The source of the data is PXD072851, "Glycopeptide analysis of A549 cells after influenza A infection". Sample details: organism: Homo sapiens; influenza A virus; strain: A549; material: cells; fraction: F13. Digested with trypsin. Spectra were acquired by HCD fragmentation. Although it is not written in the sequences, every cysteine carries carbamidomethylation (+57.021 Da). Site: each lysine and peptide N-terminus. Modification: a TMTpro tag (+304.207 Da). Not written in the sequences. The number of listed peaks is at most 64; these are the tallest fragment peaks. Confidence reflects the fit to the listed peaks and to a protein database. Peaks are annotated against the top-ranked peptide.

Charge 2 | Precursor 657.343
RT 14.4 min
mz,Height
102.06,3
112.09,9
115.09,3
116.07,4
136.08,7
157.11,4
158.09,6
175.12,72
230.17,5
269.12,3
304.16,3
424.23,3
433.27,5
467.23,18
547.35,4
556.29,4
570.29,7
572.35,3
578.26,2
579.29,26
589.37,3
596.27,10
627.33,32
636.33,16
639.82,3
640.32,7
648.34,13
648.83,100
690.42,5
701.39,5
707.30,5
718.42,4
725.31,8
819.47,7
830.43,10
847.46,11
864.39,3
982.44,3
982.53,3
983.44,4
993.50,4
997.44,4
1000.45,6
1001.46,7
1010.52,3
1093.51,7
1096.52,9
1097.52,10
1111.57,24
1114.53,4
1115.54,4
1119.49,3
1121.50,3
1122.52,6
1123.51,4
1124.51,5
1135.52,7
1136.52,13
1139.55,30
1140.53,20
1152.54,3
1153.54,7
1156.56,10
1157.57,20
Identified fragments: y1 175.12, y2 304.16, y3 467.23, y4 596.27, y5 725.31, b1 433.27, b2 589.37, b3 718.42, b4 847.46, b4++ 424.23, b5 1010.52, b6++ 570.29, y1-H2O 157.11, y1-NH3 158.09, y4-H2O 578.26, y5-H2O 707.30, y6-NH3 864.39, b2-NH3 572.35, b3-NH3 701.39, b4-NH3 830.43, b5-NH3 993.50, a3 690.42, a4 819.47, a5 982.53, parent-H2O++ 648.34, parent-NH3++ 648.83, imm. E 102.06, imm. R-NH3 112.09, imm. Y 136.08
Sequence: QREEYER (firm, 99%)
Mods: only the fixed ones
Chemical formula: C49[13C]7H89N15[15N]2O19
Monoisotopic mass: 1312.6696 Da
Share of listed intensity explained: 51%
Cleavages seen: 6 of 6
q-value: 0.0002
From protein: Nucleoprotein TPR (TPR, P12270)
Residues: 440-446
Neutral mass: 1312.671 Da